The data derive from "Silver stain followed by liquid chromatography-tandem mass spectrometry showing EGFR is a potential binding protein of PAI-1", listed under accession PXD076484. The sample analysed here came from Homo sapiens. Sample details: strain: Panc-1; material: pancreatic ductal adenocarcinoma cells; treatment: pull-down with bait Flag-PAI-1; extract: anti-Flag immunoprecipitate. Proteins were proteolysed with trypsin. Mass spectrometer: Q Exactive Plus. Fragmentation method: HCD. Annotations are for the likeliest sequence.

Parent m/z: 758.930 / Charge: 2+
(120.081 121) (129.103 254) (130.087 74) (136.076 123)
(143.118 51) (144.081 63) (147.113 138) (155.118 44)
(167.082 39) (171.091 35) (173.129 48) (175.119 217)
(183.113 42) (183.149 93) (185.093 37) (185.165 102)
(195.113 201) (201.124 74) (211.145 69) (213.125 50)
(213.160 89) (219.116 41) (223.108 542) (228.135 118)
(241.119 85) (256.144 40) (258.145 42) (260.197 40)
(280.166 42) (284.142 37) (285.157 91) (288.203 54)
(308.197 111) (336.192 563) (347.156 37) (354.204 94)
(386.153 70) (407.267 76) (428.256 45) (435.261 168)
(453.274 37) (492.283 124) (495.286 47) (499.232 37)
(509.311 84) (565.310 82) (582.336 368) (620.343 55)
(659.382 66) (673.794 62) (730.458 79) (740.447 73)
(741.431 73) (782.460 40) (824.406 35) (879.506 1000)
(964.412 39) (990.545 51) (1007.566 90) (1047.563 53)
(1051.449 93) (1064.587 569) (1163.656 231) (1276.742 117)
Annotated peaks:
* 879.51 = y9
* 1064.59 = y11
* 336.19 = b3-H2O
* 223.11 = b2-H2O
* 582.34 = y6
* 1163.66 = y12
* 175.12 = y1
* 435.26 = b4-H2O
* 492.28 = b5-H2O
* 1276.74 = y13
* 185.17 = int. IV-CO
* 354.20 = b3
* 183.15 = int. PI-CO
* 285.16 = int. VGQ
* 1007.57 = y10
* 213.16 = int. IV
* 241.12 = b2
* 565.31 = y6-NH3
* 201.12 = int. SI
* 211.15 = int. PI
* 620.34 = b6-H2O
* 1047.56 = y11-NH3
* 990.55 = y10-NH3
* 213.13 = a2
* 173.13 = int. SI-CO
* 495.29 = y10-H2O++
* 183.11 = int. SI-H2O
* 782.46 = y8
* 167.08 = int. PS-H2O
* 185.09 = int. PS
* 453.27 = b4
Candidate peptides:
#1 [Acetyl]-TPIVGQPSIPGGPVR: 0.70
Measured neutral mass: 1515.845 Da